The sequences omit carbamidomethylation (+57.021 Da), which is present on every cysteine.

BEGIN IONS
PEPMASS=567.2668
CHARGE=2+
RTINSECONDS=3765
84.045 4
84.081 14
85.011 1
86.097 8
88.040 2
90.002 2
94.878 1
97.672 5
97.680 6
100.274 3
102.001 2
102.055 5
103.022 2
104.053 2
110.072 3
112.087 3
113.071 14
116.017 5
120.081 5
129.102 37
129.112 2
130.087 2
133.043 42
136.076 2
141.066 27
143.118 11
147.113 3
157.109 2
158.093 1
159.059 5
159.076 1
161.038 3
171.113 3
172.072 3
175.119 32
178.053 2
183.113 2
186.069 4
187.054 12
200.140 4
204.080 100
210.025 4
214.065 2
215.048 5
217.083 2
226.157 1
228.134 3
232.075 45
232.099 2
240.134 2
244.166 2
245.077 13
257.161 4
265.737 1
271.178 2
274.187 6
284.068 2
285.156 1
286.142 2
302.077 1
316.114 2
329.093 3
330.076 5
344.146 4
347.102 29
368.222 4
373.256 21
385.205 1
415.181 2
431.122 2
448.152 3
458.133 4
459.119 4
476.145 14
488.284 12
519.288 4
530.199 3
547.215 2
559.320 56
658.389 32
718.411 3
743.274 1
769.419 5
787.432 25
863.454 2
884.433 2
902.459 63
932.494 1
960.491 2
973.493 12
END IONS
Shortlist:
1) CADEVADVVR, probability 99%
Chemical formula: C45H76N14O18S
Theoretical neutral mass: 1132.5183 Da
Cleavages seen: 9 of 9
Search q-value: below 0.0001
Measured neutral mass: 1132.519 Da
Residues whose order the peaks leave open: none
Annotation: 84.05 -> E-H2O immonium, 88.04 -> D immonium, 102.06 -> E immonium, 112.09 -> R-NH3 immonium, 129.11 -> R immonium, 133.04 -> a1, 143.12 -> internal-VA-CO, 157.11 -> y1-H2O, 158.09 -> y1-NH3, 171.11 -> internal-VA, 175.12 -> y1, 204.08 -> a2, 214.07 -> b2-H2O, 217.08 -> internal-DE-CO, 232.08 -> b2, 245.08 -> internal-DE, 257.16 -> y2-NH3, 274.19 -> y2, 286.14 -> internal-VAD, 316.11 -> internal-ADE, 329.09 -> b3-H2O, 344.15 -> internal-DEV, 347.10 -> b3, 373.26 -> y3, 385.21 -> internal-VADV, 415.18 -> internal-ADEV, 448.15 -> a4, 458.13 -> b4-H2O, 476.15 -> b4, 488.28 -> y4, 559.32 -> y5, 658.39 -> y6, 743.27 -> b7-H2O, 769.42 -> y7-H2O, 787.43 -> y7, 902.46 -> y8, 973.49 -> y9

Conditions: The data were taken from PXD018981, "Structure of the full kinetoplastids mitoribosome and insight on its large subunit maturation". Organisms in this study: Leishmania tarentolae and Trypanosoma cruzi cruzi. Digestion enzyme: trypsin. Recorded with HCD fragmentation (instrument: Q Exactive).